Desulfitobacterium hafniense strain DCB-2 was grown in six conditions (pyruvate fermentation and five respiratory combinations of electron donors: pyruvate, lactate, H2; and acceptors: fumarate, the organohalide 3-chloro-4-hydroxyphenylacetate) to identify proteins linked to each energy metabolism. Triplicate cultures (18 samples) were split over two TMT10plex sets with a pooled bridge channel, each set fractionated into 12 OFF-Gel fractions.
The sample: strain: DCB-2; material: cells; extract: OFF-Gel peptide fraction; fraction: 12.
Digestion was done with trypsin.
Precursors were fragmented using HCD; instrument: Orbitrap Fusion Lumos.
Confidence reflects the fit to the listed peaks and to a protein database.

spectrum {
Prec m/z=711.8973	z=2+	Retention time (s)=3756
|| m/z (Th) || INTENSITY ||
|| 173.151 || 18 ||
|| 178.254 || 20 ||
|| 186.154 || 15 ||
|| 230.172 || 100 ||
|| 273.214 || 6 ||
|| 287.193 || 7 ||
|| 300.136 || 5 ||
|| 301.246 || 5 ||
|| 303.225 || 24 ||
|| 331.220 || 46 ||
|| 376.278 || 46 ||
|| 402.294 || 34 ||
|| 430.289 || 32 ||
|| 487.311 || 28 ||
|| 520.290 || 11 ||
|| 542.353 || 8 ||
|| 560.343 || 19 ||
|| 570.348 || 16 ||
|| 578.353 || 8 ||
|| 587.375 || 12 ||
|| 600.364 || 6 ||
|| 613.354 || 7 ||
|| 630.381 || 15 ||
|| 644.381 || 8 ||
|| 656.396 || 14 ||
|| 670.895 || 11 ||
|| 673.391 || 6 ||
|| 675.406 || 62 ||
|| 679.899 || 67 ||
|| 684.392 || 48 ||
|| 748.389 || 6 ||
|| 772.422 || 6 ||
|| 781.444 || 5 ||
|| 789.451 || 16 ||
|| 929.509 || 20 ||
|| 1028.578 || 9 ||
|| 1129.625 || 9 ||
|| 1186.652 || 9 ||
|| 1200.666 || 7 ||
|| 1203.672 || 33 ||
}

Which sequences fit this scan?
#1 [TMT6plex]-TVGM[Oxidation]NPW[Oxidation]K[TMT6plex] (0.85)

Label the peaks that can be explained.
whole tag = 230.172 | a1+ = 303.225 | b1+ = 331.220 | y1+ = 376.278 | a2+ = 402.294 | b2+ = 430.289 | b3+ = 487.311 | y2-H2O+ = 560.343 | b4-CH4SO+ = 570.348 | y2+ = 578.353 | y3+ = 675.406 | prec-CH4SO++ = 679.899 | b5-CH4SO+ = 684.392 | b5+ = 748.389 | y4-NH3+ = 772.422 | b6-CH4SO+ = 781.444 | y4+ = 789.451 | y6-CH4SO+ = 929.509 | y7-CH4SO+ = 1028.578

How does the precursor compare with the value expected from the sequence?
Calculated m/z 711.8944 implies an error of +4.1 ppm.

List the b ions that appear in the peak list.
b1, b2, b3 and b5.

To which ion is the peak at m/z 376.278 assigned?
That's y1+ at m/z 376.278, in other words the last residue (K), charge 1+.